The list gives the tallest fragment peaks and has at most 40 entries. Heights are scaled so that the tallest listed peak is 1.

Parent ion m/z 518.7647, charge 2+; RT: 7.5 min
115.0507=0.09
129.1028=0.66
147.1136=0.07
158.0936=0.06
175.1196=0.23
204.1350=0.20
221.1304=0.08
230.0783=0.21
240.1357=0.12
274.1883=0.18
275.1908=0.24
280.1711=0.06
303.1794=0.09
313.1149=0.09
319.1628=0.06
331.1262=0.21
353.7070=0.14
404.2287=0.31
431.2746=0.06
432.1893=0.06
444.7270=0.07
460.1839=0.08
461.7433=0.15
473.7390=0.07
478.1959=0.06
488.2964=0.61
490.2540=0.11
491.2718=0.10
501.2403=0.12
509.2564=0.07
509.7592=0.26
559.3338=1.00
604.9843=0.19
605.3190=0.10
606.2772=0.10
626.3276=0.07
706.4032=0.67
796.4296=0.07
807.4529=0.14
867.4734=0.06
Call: GGDTFAGKQR (very strong)
Mods: none | Calculated mass: 1035.5098 Da | Explained intensity: 63% | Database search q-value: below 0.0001 | Protein match: Porin (DVU_0799, Q72DY0) | Position in protein: 53-62 | Taxon: Nitratidesulfovibrio vulgaris | Precursor neutral mass: 1035.515 Da
Peak identities: b2 115.0507; y1-NH3 158.0936; y1 175.1196; b3 230.0783; y5++ 280.1711; y2 303.1794; b4-H2O 313.1149; b4 331.1262; y6++ 353.7070; y7++ 404.2287; y3 431.2746; b5-H2O 460.1839; y8++ 461.7433; b5 478.1959; y4 488.2964; y9++ 490.2540; prec-H2O++ 509.7592; y5 559.3338; y6 706.4032; y7 807.4529

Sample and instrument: Species in the dataset: Nitratidesulfovibrio vulgaris str. Hildenborough and Methanococcus maripaludis S2. Sample conditions: material: whole cells; medium: CCMA medium, anaerobic, 37 °C; time: stationary phase. Proteolysis: trypsin. Instrument: Orbitrap Exploris 480, HCD.